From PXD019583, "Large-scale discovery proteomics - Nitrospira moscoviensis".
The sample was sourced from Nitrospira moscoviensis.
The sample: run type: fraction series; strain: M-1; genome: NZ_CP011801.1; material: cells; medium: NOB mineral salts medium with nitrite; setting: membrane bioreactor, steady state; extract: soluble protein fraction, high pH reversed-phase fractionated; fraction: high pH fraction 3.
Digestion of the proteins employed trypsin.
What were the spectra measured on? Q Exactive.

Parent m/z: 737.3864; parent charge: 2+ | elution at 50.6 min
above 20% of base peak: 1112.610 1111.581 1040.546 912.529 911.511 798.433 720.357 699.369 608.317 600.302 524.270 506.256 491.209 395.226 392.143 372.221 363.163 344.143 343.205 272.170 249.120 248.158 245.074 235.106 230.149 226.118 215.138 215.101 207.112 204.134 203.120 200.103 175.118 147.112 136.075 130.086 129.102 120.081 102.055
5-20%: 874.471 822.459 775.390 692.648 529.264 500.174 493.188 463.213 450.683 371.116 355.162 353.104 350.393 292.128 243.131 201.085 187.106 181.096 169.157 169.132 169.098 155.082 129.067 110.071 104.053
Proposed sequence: AYQAELVVQEAPR
Confidence: secure, 99%
Alternative assignments: nothing close
Mods: none | Theoretical neutral mass: 1472.7623 Da | Error: -2.8 ppm | Share of listed intensity explained: 33% | Bond coverage: 10 of 12 | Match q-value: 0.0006 | Protein's organism: Nitrospira moscoviensis | Residues whose order the peaks leave open: A1-Y2, Q9-E10
Peak labels:
- 102.055: imm(E)
- 136.075: imm(Y)
- 175.118: y1
- 207.112: a2
- 235.106: b2
- 272.170: y2
- 343.205: y3
- 363.163: b3
- 600.302: y5
- 699.369: y6
- 775.390: b7
- 798.433: y7
- 874.471: b8
- 911.511: y8
- 1040.546: y9
- 1111.581: y10